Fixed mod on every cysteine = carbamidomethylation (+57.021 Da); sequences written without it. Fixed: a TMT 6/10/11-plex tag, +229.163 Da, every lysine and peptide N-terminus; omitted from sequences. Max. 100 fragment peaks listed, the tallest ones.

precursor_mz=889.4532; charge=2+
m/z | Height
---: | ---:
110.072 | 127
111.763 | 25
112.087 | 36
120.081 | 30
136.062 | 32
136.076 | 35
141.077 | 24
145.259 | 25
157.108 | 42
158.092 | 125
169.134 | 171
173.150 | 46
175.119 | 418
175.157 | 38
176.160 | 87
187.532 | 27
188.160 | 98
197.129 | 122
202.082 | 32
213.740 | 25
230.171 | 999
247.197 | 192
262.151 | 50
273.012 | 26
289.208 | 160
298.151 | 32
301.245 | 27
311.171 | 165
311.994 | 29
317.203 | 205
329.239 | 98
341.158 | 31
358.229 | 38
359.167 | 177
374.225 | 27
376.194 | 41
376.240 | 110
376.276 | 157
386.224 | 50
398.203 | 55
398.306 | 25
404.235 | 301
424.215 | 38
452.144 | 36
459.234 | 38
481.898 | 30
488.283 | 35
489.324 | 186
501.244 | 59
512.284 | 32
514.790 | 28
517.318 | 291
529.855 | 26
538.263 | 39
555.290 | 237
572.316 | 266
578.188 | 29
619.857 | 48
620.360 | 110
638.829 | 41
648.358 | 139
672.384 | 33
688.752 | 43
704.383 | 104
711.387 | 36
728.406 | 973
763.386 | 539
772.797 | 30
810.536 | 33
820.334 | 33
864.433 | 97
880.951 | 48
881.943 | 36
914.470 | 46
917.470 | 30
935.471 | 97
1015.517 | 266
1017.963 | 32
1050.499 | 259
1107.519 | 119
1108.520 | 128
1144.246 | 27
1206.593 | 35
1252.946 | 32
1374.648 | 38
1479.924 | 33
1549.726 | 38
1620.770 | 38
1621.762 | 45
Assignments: y(1) (175.12), y(2) (262.15), y(3) (376.19), y(5) (572.32), y(7) (728.41), y(9) (914.47), y(10) (1015.52), b(1) (317.20), b(2) (404.24), b(3) (517.32), b(4) (648.36), b(5) (763.39), b(6) (864.43), b(7) (935.47), b(8) (1050.50), b(9) (1107.52), b(10) (1206.59), y(1)-H2O (157.11), y(1)-NH3 (158.09), y(3)-NH3 (359.17), y(5)-NH3 (555.29), b(2)-H2O (386.22), a(1) (289.21), a(2) (376.24), a(3) (489.32), a(4) (620.36), int. VP-CO (169.13), int. VP (197.13), int. NS (202.08), int. PVN (311.17), int. PVNS (398.20), imm(R-NH3) (112.09), intact tag (230.17), b(9) isotope (1108.52)
Sequence: SSLMDTADGVPVNSR - near certain
Chemical formula: C70[13C]4H125N20[15N]O27S; Calculated mass: 1776.8879 Da; Precursor error: +2.2 ppm; Cleavages seen: 13 of 14; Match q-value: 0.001; From protein: Disco-interacting protein 2 homolog B (Dip2b, Q3UH60); Protein positions: 255-269; Taxon: Mus musculus; Observed mass: 1776.892 Da

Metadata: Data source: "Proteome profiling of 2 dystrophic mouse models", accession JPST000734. Sample organism: Mus musculus. The sample: strain: C57BL/6 background; material: tibialis anterior muscle; health: mixed: healthy and Duchenne muscular dystrophy models; multiplexed genotypes: wild type, mdx, mdx52 (3 mice each); fraction: IEF fraction 26. Protease for the digest: trypsin. Instrument: Q Exactive; fragmentation: HCD.